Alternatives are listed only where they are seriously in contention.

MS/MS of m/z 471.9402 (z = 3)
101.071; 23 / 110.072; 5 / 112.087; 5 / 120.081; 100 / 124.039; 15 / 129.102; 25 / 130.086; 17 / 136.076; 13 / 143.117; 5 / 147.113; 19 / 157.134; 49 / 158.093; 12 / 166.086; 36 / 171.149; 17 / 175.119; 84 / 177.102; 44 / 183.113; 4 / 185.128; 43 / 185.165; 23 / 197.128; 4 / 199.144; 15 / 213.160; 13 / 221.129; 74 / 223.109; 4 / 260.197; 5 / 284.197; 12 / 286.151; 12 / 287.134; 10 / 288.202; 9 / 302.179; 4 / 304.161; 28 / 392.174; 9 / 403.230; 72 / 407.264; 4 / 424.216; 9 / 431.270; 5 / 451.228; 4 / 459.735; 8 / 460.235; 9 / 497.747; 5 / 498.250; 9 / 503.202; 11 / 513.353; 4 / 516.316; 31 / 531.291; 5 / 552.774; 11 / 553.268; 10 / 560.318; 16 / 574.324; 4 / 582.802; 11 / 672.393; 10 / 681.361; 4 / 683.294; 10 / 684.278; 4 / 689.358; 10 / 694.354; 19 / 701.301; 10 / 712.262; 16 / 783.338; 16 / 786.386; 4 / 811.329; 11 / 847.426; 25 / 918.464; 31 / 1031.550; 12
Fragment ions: y1+ +R at 175.119, y4+ +AGK at 431.270, y5+ +E at 560.318, y6+ +E at 689.358, y8+ +GT at 847.426, y8++ at 424.216, y9+ +A at 918.464, y9++ at 459.735, y10+ +L at 1031.550, b2+ +AL at 185.128, b3+ +V at 284.197, y1-NH3+ at 158.093, a2+ at 157.134, imm(R-NH3) at 112.087, y9++ 13C at 460.235
Sequences that fit:
* ALVVLAGTEEAGKR [99%]
Modifications: none
Calculated monoisotopic mass: 1412.7987 Da
Share of listed intensity explained: 29%
Bond coverage: 9 of 13
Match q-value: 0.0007
Source protein: Uncharacterized protein (PTTT1_LOCUS676, A0A8J9X0I9)
Taxon: Phaeodactylum tricornutum
Observed mass: 1412.799 Da

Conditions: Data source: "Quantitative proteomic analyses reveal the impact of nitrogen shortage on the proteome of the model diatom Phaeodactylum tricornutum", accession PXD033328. Derived from Phaeodactylum tricornutum. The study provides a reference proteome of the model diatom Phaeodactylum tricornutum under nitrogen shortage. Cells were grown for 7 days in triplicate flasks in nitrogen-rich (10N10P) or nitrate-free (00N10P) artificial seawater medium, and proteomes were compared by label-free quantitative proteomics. 20 µg protein stacked in NuPAGE gel, in-gel trypsin digestion, tip-based strong cation exchange into 4 fractions, C18 desalting; nanoLC (Reprosil C18, 140 min gradient) on Q Exactive HF, data-dependent MS/MS. Sample conditions: strain: Pt1 CCMP2561; material: cells; time: 7 days. Enzyme: trypsin. Instrument used: Q Exactive HF. Fragmentation used: HCD.